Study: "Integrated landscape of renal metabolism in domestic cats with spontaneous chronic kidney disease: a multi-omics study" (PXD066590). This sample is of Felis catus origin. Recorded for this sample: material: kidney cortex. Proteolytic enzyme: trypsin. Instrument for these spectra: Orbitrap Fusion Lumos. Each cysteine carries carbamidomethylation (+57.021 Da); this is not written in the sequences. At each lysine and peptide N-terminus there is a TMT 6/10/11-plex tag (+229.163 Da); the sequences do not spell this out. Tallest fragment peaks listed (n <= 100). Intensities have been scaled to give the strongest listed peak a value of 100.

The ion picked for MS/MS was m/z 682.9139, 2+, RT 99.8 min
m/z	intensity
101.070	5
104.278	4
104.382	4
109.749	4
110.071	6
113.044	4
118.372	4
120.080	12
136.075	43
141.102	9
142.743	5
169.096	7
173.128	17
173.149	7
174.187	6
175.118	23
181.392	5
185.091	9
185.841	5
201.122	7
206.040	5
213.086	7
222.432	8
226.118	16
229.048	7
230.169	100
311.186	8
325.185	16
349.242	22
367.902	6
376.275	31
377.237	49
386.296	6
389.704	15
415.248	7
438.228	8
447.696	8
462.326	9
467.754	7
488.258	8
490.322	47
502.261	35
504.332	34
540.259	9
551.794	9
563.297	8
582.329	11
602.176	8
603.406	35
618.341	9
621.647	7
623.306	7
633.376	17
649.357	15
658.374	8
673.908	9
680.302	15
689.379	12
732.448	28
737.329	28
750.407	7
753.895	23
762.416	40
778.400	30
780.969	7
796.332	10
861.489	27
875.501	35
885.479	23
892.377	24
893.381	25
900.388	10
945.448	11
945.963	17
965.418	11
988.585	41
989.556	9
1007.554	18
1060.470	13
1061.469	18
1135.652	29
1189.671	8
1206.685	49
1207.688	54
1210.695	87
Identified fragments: 101.070 = imm Q, 120.080 = imm F, 230.169 = cleaved tag, 349.242 = a1, 376.275 = y1, 377.237 = b1, 462.326 = a2, 490.322 = b2, 504.332 = y2, 633.376 = y3, 673.908 = prec-H2O 2+, 732.448 = b4, 861.489 = b5, 875.501 = y5, 988.585 = y6, 989.556 = b6
Candidate peptides:
* FIELEQK, very weak, 35%
* IFLEEQK, very weak, 35%
* something unlisted, very weak, 30%
Observed mass: 1363.813 Da